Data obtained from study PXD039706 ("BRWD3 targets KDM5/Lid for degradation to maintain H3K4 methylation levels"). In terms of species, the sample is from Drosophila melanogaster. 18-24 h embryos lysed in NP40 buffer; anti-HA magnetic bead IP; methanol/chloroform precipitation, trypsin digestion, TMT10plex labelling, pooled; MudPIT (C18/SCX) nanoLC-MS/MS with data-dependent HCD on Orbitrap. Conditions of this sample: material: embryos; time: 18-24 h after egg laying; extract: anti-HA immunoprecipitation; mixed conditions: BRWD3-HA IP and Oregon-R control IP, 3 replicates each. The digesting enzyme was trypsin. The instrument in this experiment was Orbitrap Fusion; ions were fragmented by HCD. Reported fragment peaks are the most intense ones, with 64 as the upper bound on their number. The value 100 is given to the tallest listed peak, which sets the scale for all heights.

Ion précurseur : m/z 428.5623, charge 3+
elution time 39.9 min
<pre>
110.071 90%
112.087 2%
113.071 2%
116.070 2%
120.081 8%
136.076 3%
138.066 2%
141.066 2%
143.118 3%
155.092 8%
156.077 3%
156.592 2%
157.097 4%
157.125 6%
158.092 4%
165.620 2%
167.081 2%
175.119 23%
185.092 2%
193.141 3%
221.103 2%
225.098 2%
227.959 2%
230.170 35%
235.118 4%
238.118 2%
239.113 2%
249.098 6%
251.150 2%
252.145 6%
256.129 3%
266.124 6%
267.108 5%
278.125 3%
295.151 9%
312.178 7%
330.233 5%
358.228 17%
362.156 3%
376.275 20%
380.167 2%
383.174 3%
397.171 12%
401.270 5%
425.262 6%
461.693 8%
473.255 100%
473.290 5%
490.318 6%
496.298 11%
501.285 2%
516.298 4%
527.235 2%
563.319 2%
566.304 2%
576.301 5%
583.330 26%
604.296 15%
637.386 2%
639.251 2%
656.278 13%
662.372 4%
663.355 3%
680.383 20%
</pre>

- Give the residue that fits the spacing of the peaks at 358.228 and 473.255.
  Gap of 115.027 observed, consistent with residue mass 115.027 for aspartate (D).

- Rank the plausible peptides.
  [TMT6plex]-QDMPSALHR - confident, 99%

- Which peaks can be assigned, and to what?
  110.071 imm H, 112.087 imm R-17, 156.592 y2^2+, 157.097 internal-PS-28, 158.092 y1-17, 167.081 internal-PS-18, 175.119 y1, 185.092 internal-PS, 230.170 tag ion, 238.118 internal-PSA-18, 251.150 internal-LH, 256.129 internal-PSA, 295.151 y2-17, 312.178 y2, 330.233 a1, 358.228 b1, 425.262 y3, 473.255 b2, 496.298 y4, 566.304 y5-17, 576.301 a3, 583.330 y5, 604.296 b3, 662.372 y6-18, 663.355 y6-17, 680.383 y6

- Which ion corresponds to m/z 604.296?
  What appears at m/z 604.296 is b3, namely the first 3 residues (QDM), charge 1+.

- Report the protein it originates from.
  Vinculin (Vinc, O46037), residues 71 to 79.

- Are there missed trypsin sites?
  There are none.